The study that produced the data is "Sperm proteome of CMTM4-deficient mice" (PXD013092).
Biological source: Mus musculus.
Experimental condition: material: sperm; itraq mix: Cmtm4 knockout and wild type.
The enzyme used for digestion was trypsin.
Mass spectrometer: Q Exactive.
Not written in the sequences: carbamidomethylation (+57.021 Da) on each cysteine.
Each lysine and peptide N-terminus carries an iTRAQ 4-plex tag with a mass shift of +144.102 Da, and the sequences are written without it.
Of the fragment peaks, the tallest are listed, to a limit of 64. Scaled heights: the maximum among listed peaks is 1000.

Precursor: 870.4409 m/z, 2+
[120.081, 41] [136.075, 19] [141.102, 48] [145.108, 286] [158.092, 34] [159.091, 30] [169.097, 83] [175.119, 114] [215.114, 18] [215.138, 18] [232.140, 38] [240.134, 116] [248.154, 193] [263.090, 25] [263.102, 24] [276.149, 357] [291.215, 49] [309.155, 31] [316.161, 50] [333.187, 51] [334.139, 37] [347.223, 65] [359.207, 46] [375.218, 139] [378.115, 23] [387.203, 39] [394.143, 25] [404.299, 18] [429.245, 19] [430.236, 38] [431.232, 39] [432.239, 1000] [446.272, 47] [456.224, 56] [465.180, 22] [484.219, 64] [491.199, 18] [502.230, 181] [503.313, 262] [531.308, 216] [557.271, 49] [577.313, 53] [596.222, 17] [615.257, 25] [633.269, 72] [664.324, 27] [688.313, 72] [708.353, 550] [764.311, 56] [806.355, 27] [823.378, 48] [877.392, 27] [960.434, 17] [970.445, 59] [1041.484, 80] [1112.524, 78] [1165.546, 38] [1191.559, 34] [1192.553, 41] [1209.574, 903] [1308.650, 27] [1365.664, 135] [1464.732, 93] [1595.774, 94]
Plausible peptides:
* MVGVPAAFDMMLTGR: almost certain
Modifications: only the fixed ones
Formula: C73[13C]3H126N19[15N]O20S3
Calculated monoisotopic mass: 1738.8690 Da
Precursor mass error: -1.0 ppm
Share of listed intensity explained: 88%
Bonds covered: 14 of 14
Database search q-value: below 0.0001
Taxon: Mus musculus
Residues whose order the peaks leave open: none
Peak labels:
| m/z | ion |
|---|---|
| 432.239 | b3 |
| 1209.574 | y11 |
| 708.353 | y6 |
| 276.149 | b1 |
| 145.108 | tag ion |
| 503.313 | a4 |
| 531.308 | b4 |
| 248.154 | a1 |
| 502.230 | internal PAAFD |
| 375.218 | b2 |
| 1365.664 | y13 |
| 240.134 | internal PAA |
| 175.119 | y1 |
| 1464.732 | y14 |
| 169.097 | internal PA |
| 1041.484 | y9 |
| 1112.524 | y10 |
| 633.269 | internal PAAFDM |
| 347.223 | a2 |
| 970.445 | y8 |
| 577.313 | y5 |
| 333.187 | y3 |
| 316.161 | y3-NH3 |
| 141.102 | internal PA-CO |
| 823.378 | y7 |
| 446.272 | y4 |
| 1192.553 | y11-NH3 |
| 120.081 | F immonium |
| 387.203 | internal PAAF |
| 232.140 | y2 |
| 334.139 | internal AFD |
| 1191.559 | y11-H2O |
| 158.092 | y1-NH3 |
| 806.355 | y7-NH3 |
| 1308.650 | y12 |
| 263.090 | internal MM |
| 394.143 | internal FDM |
| 263.102 | internal FD |
| 378.115 | internal DMM |
| 465.180 | internal AFDM |
| 429.245 | y4-NH3 |
| 491.199 | internal DMML |
| 215.138 | internal LT |
| 215.114 | y2-NH3 |